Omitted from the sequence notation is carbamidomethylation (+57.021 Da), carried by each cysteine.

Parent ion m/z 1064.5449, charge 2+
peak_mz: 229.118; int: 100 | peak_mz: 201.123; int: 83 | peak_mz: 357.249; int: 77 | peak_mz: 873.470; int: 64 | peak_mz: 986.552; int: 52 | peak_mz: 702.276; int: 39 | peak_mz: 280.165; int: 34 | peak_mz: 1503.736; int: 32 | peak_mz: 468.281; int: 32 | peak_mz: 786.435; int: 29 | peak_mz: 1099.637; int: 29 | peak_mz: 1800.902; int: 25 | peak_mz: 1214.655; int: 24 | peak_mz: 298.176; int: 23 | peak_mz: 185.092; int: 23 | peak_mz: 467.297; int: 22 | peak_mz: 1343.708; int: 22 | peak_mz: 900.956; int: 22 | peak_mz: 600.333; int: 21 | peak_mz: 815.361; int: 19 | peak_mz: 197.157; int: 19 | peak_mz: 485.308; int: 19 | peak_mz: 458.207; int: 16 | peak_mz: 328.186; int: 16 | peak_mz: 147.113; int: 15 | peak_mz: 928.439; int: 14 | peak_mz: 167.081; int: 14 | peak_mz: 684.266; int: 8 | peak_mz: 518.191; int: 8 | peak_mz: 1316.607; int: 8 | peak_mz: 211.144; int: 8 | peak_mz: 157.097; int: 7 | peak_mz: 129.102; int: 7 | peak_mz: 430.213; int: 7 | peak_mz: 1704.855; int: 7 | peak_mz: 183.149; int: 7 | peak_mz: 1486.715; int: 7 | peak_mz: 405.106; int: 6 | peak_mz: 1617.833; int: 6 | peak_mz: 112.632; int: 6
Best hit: DLVPSLCEDLLSSVDQPLK, probability 0.99
Modifications: only the fixed ones
Monoisotopic mass: 2127.0769 Da
Error: -0.8 ppm
Matched intensity: 90%
Bond coverage: 13 of 18
Protein: F-actin-capping protein subunit beta (CAPZB, P47756)
Residues the ladder does not order: D1-L2, P4-L6, S13-V14, P17-L18
Assigned peaks:
229.118,b2+
201.123,a2+
357.249,y3+
873.470,y8+
986.552,y9+
702.276,internal PSLCED
280.165,internal PSL-H2O
1503.736,y13+
468.281,y4-NH3+
786.435,y7+
1099.637,y10+
1800.902,y16+
1214.655,y11+
298.176,internal PSL
185.092,internal PS
467.297,y4-H2O+
1343.708,y12+
900.956,y16++
600.333,y5+
485.308,y4+
458.207,internal PSLC
328.186,b3+
147.113,y1+
167.081,internal PS-H2O
518.191,internal LCED
211.144,internal PL
157.097,internal PS-CO
129.102,y1-H2O+
183.149,internal PL-CO
1486.715,y13-NH3+
405.106,internal CED

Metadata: Species: Homo sapiens. Sputum solubilised with DTT in PBS, centrifuged; RapiGest, iodoacetamide alkylation, trypsin digestion, Evotip C18 desalting; label-free nano-LC-MS/MS on Q Exactive HF, 35 min gradient, data-dependent top-16 HCD, positive mode. Experimental condition: material: sputum. Protein cleavage by trypsin. Source instrument: Q Exactive HF.